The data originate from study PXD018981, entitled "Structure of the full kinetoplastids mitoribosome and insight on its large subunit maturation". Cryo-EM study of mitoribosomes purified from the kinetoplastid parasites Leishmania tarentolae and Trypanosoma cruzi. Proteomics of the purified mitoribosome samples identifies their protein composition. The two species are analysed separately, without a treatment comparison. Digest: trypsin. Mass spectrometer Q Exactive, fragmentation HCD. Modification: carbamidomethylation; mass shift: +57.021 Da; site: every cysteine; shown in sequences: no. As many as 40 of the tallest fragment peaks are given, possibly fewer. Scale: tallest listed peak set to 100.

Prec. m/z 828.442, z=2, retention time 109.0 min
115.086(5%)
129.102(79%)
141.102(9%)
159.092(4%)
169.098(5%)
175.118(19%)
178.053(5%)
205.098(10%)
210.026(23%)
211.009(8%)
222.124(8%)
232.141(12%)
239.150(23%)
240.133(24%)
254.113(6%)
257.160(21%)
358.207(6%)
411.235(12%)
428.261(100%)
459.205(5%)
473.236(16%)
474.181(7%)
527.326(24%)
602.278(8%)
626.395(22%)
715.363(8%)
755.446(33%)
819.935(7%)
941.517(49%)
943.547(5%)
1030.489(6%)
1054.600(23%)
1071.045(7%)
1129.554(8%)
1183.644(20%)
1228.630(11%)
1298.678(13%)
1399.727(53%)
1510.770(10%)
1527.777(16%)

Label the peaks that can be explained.
159.092 = W immonium, 175.118 = y1+, 232.141 = y2+, 239.150 = b2-H2O+, 240.133 = b2-NH3+, 257.160 = b2+, 358.207 = b3+, 411.235 = y4-NH3+, 428.261 = y4+, 459.205 = internal TDEL, 473.236 = b4+, 474.181 = internal QTDE, 527.326 = y5+, 602.278 = b5+, 626.395 = y6+, 715.363 = b6+, 755.446 = y7+, 819.935 = p-NH3++, 941.517 = y8+, 1030.489 = b8+, 1054.600 = y9+, 1129.554 = b9+, 1183.644 = y10+, 1228.630 = b10+, 1298.678 = y11+, 1399.727 = y12+, 1510.770 = y13-NH3+, 1527.777 = y13+

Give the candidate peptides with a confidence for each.
KQTDELWEVVPVGR, 0.99

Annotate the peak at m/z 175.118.
m/z 175.118 represents y1+, namely the last residue (R), charge 1+.

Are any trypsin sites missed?
1 missed: after K1.